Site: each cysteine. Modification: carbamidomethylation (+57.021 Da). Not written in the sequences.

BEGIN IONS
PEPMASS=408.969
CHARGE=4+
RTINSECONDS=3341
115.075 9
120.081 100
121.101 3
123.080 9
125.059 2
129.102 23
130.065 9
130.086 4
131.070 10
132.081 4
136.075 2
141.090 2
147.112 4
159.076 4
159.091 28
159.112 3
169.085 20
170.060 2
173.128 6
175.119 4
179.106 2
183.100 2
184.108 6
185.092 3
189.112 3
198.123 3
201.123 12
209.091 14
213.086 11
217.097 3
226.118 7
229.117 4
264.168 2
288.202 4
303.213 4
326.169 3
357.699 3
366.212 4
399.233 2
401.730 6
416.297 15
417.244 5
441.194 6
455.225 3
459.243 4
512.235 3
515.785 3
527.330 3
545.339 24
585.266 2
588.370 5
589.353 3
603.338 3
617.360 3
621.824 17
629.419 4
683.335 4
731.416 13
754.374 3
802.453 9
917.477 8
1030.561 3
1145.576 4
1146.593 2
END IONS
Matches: {"FNKPDIDAWELRK picked at isotope +1": "good, 90%"}
Modified residues: none | Calculated monoisotopic mass: 1630.8467 Da | Intensity explained: 66% | Bond coverage: 9 of 12 | From protein: Cytochrome c oxidase subunit 5A, mitochondrial (COX5A, P20674) | Neutral mass: 1631.847 Da (M+1 peak) | Residues the ladder does not order: F1-K3, P4-D5
Annotated peaks:
120.08 Imm-F
129.10 y1-H2O
130.09 y1-NH3
147.11 y1
159.09 Imm-W
185.09 int(PD-CO)
201.12 int(DI-CO)
213.09 int(PD)
229.12 int(DI)
264.17 y4-H2O++
303.21 y2
326.17 int(PDI)
357.70 y5-NH3++
366.21 y5++
399.23 int(ELR)
401.73 y6++
416.30 y3
441.19 int(PDID)
455.23 int(NKPD)
459.24 y7++
512.24 int(PDIDA)
515.79 y8++
527.33 y4-H2O
545.34 y4
585.27 b5-NH3
621.82 y10++
731.42 y5
802.45 y6
917.48 y7
1030.56 y8

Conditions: Taxon: Homo sapiens. Sample conditions: material: lung tissue; clinical group: lung adenocarcinoma tumor; method: nanoLC-MS/MS, Q Exactive Plus, data-dependent, label-free. How were the ions fragmented? By HCD.